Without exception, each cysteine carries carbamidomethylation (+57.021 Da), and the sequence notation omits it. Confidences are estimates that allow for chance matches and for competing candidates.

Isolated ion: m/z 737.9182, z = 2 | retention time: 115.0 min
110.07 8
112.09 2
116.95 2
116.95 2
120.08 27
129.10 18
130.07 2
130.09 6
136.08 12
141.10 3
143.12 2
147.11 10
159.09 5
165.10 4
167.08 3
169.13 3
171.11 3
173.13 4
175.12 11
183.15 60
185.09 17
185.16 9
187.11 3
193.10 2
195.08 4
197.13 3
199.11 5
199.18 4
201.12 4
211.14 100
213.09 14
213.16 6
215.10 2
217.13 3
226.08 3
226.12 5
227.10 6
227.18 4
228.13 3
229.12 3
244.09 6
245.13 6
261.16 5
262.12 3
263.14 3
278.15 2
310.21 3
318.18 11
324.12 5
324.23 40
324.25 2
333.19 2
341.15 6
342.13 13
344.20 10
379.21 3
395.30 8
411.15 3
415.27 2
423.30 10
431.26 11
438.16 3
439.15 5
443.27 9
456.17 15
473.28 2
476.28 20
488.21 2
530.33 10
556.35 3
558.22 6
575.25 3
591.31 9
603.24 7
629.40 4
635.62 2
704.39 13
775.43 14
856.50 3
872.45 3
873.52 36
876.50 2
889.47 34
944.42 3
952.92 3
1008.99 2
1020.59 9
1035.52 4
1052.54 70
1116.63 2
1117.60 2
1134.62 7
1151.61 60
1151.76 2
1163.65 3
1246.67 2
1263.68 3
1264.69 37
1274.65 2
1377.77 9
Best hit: PLIVYNAIDSLTR
Confidence: 99%
Also possible: -
Calculated mass: 1473.8191 Da
Precursor mass error: +1.8 ppm
Share of listed intensity explained: 57%
Cleavages seen: 10 of 12
Labelled peaks: {"112.09": "imm R-NH3", "136.08": "imm Y", "173.13": "internal SL-CO", "175.12": "y1", "183.15": "a2", "185.16": "internal IV-CO", "199.18": "internal LI-CO", "201.12": "internal SL", "211.14": "b2", "213.16": "internal IV", "227.18": "internal LI", "229.12": "internal ID", "263.14": "internal VY", "324.23": "b3", "395.30": "a4", "423.30": "b4", "476.28": "y4", "591.31": "y5", "704.39": "y6", "775.43": "y7", "872.45": "y8-NH3", "889.47": "y8", "1052.54": "y9", "1151.61": "y10", "1264.69": "y11", "1377.77": "y12"}

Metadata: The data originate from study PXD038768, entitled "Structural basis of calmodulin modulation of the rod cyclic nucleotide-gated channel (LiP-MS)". The material is from Bos taurus. Rod outer segments in LiP buffer, calmodulin titration, 5 min proteinase K or water, boiled, deoxycholate, TCEP/iodoacetamide, trypsin/Lys-C, C18 cleanup; Easy-nLC 1200 C18 120 min gradient, Orbitrap Exploris 480, 41-window DIA; pooled DDA for library. The sample: material: rod outer segment membranes. The sample was digested using trypsin. Fragmentation was carried out by HCD, with Orbitrap Exploris 480 as the instrument.